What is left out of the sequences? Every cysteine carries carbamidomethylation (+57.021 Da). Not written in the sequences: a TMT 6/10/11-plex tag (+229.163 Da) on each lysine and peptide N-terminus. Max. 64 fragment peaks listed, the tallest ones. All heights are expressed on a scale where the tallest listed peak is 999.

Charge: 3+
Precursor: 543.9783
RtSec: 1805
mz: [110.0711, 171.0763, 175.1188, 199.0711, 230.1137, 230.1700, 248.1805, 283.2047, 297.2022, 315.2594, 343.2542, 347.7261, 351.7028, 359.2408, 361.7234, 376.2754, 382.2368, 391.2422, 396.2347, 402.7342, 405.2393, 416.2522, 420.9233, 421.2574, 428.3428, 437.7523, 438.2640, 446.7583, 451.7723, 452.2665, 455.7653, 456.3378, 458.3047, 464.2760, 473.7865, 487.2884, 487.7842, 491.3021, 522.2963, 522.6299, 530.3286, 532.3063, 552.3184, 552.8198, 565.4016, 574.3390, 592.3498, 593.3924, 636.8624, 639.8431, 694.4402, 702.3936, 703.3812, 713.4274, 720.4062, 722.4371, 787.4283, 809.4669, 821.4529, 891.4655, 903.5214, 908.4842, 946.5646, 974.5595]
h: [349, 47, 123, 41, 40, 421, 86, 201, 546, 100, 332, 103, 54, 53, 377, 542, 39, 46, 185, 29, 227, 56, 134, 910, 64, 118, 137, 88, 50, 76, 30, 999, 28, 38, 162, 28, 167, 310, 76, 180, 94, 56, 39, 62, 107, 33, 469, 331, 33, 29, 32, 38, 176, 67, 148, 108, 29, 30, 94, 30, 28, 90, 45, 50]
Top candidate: ILHESTQTDK - 99%
Modifications: only the fixed ones
Elemental formula: C65[13C]8H122N16[15N]2O23
Precursor mass error: -0.5 ppm
Bonds covered: 9 of 9
Protein's organism: Mus musculus
Order not fixed by the main ion series: none
Assigned peaks:
376.28  y1+
491.30  y2+
592.35  y3+
720.41  y4+
821.45  y5+
908.48  y6+
343.25  b1+
456.34  b2+
593.39  b3+
297.20  b3++
722.44  b4+
361.72  b4++
809.47  b5+
405.24  b5++
455.77  b6++
574.34  y3-H2O+
702.39  y4-H2O+
703.38  y4-NH3+
351.70  y4-H2O++
891.47  y6-NH3+
396.23  b5-H2O++
446.76  b6-H2O++
315.26  a1+
428.34  a2+
565.40  a3+
694.44  a4+
230.11  int TQ
110.07  immonium H
230.17  cleaved tag

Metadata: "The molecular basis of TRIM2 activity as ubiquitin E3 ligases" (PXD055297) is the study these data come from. The study's record names Homo sapiens and Mus musculus. The sample: method: TMT isobaric labelling, high pH reversed-phase fractionation, nanoLC-MS/MS DDA; fraction: fraction 11. The peptides result from digestion with trypsin. Tandem mass spectra were obtained by HCD.